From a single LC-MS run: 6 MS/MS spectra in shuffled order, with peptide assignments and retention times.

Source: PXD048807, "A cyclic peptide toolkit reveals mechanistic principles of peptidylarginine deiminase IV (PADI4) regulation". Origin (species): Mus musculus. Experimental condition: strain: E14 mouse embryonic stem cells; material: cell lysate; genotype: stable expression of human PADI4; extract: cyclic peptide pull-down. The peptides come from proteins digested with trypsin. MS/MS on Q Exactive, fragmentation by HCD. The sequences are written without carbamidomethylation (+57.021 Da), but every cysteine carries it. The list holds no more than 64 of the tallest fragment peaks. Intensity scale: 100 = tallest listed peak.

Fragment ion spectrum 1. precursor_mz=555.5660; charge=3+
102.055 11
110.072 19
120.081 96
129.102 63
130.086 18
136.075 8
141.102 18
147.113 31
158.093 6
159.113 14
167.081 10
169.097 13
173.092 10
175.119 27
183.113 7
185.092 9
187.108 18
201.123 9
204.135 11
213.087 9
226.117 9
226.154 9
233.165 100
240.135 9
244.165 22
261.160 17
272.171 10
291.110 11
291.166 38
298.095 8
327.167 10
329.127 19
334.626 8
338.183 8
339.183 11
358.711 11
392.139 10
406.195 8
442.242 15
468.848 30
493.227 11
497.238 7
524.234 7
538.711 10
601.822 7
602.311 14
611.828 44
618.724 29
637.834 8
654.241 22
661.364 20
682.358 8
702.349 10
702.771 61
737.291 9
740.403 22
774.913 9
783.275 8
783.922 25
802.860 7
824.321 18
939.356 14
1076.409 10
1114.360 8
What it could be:
* LFPACHDSDESDSGK, very strong
What each peak is: E immonium (102.055); H immonium (110.072); F immonium (120.081); y1-H2O+ (129.102); y1-NH3+ (130.086); internal-PA-CO (141.102); y1+ (147.113); internal-PA (169.097); y2-NH3+ (187.108); y2+ (204.135); a2+ (233.165); b2+ (261.160); y3+ (291.166); internal-CH (298.095); internal-PAC (329.127); y4+ (406.195); y13+++ (468.848); y5+ (493.227); y10++ (538.711); y11++ (618.724); y12++ (654.241); y13++ (702.771); y7+ (737.291); y8+ (824.321); y9+ (939.356); y10+ (1076.409)
Eluted at 32.6 min

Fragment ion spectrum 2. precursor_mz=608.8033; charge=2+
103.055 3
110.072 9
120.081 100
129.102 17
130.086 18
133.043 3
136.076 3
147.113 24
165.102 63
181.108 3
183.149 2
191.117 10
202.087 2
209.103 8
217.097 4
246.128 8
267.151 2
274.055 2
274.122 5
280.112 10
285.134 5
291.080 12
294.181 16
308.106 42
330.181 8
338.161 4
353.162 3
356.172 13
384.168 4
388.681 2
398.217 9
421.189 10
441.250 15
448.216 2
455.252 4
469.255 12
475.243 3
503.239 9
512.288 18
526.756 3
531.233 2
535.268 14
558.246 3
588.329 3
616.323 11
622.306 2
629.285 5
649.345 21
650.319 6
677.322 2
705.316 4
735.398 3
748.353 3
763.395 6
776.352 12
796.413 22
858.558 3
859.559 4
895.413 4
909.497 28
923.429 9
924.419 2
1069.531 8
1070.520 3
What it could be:
* FCLFHAFFK, very strong
What each peak is: H immonium (110.072); F immonium (120.081); y1-H2O+ (129.102); y1-NH3+ (130.086); C(cam) immonium (133.043); y1+ (147.113); internal-HA-CO (181.108); internal-HA (209.103); internal-CL-CO (246.128); internal-CL (274.122); a2+ (280.112); internal-FH (285.134); y2+ (294.181); b2+ (308.106); b5++ (353.162); internal-FHA (356.172); b6++ (388.681); internal-LFH (398.217); b3+ (421.189); y3+ (441.250); y7++ (455.252); internal-LFHA (469.255); internal-FHAF (503.239); y4+ (512.288); y8-NH3++ (526.756); y8++ (535.268); internal-CLFH (558.246); y5+ (649.345); a5+ (677.322); b5+ (705.316); b6+ (776.352); y6+ (796.413); y7+ (909.497); b7+ (923.429); y8+ (1069.531)
Eluted at 63.0 min

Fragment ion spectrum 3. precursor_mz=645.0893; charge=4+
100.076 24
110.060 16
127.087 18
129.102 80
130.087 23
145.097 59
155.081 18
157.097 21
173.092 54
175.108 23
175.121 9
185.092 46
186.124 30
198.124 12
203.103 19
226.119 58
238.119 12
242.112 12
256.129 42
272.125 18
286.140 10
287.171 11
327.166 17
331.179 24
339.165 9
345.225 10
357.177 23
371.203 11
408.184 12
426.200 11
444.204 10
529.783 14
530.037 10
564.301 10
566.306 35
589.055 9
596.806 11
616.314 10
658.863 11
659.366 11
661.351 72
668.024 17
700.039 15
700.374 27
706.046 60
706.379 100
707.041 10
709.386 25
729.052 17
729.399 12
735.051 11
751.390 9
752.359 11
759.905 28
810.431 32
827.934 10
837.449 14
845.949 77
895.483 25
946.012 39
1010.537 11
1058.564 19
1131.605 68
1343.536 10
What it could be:
* ATTTSPQTVATTTGKPSASKPGTGTTK, very strong
What each peak is: y1-H2O+ (129.102); y1-NH3+ (130.087); a2+ (145.097); b2-H2O+ (155.081); internal-SP-CO (157.097); b2+ (173.092); y3++ (175.108); internal-SP (185.092); internal-GK (186.124); internal-PQ-CO (198.124); internal-TT (203.103); internal-PQ (226.119); b3-H2O+ (256.129); internal-TSP (286.140); internal-TGK (287.171); internal-PQT (327.166); y7++ (331.179); b4-H2O+ (357.177); b5-H2O+ (444.204); y6+ (564.301); y12++ (566.306); y14++ (658.863); y14++ 13C (659.366); y7+ (661.351); y15-H2O++ (700.374); y22+++ (706.046); y22+++ 13C (706.379); y15++ (709.386); y23+++ (735.051); y16-NH3++ (751.390); y16++ (759.905); y17++ (810.431); y18++ (845.949); y19++ (895.483); y20++ (946.012); y22++ (1058.564); y12+ (1131.605)
Eluted at 29.7 min

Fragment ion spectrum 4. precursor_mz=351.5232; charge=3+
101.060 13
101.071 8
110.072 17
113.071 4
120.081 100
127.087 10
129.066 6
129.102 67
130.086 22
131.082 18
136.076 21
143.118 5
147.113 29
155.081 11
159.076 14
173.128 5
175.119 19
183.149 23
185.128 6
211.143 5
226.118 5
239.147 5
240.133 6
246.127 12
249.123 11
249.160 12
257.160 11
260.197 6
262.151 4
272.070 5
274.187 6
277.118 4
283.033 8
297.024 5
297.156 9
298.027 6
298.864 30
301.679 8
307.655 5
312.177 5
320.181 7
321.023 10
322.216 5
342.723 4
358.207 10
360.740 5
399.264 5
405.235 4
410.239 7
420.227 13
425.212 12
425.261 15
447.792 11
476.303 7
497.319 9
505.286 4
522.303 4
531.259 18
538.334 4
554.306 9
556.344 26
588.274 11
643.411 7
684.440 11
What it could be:
* KQTFQCLK, very strong
What each peak is: Q immonium (101.071); b2-H2O++ (120.081); y1-H2O+ (129.102); y1-NH3+ (130.086); y1+ (147.113); b2-H2O+ (239.147); b2-NH3+ (240.133); b2+ (257.160); y2+ (260.197); b3+ (358.207); y3+ (420.227); y4-NH3+ (531.259)
Eluted at 30.2 min

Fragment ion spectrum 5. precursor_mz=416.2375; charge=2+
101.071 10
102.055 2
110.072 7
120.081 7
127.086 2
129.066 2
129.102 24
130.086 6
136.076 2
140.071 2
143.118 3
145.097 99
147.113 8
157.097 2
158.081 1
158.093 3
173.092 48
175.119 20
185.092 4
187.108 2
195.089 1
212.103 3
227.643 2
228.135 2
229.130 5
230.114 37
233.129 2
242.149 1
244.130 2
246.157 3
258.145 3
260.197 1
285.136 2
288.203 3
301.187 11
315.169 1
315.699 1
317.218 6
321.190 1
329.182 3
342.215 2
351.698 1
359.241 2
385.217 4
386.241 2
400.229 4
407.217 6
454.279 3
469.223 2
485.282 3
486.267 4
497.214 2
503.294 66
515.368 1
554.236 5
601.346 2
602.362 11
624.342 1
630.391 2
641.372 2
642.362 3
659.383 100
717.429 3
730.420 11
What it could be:
* TAGVSGLAR, very strong
What each peak is: internal-AG-CO (101.071); internal-AG (129.066); internal-GV-CO (129.102); a2+ (145.097); internal-GV (157.097); y1-NH3+ (158.093); b2+ (173.092); y1+ (175.119); internal-VS (187.108); b3-H2O+ (212.103); internal-AGV (228.135); y2-NH3+ (229.130); b3+ (230.114); internal-GLA (242.149); internal-GVS (244.130); y2+ (246.157); internal-SGL (258.145); a4+ (301.187); internal-AGVS (315.169); y7-H2O++ (321.190); b4+ (329.182); y3-NH3+ (342.215); y3+ (359.241); y5-H2O+ (485.282); y5-NH3+ (486.267); y5+ (503.294); y6+ (602.362); y7-H2O+ (641.372); y7-NH3+ (642.362); y7+ (659.383); y8+ (730.420)
Eluted at 31.1 min

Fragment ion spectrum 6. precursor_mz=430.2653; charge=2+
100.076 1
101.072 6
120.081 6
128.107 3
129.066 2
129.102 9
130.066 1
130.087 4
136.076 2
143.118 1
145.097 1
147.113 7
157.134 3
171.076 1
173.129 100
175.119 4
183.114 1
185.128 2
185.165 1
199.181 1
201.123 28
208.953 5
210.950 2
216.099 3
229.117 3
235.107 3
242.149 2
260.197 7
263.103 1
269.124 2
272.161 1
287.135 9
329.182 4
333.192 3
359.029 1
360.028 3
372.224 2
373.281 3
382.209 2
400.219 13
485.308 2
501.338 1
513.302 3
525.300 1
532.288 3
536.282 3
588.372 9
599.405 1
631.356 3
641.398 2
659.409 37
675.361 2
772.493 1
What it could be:
* SLASQLIK, very strong
What each peak is: Q immonium (101.072); y1-H2O+ (129.102); y1-NH3+ (130.087); y1+ (147.113); internal-LA-CO (157.134); a2+ (173.129); b2-H2O+ (183.114); internal-LA (185.128); b2+ (201.123); internal-SQ (216.099); internal-QL (242.149); y2+ (260.197); internal-ASQ-H2O (269.124); b3+ (272.161); internal-ASQ (287.135); internal-SQL (329.182); y3+ (373.281); internal-LASQ (400.219); y4+ (501.338); y5+ (588.372); y6-H2O+ (641.398); y6+ (659.409); y7+ (772.493)
Eluted at 46.1 min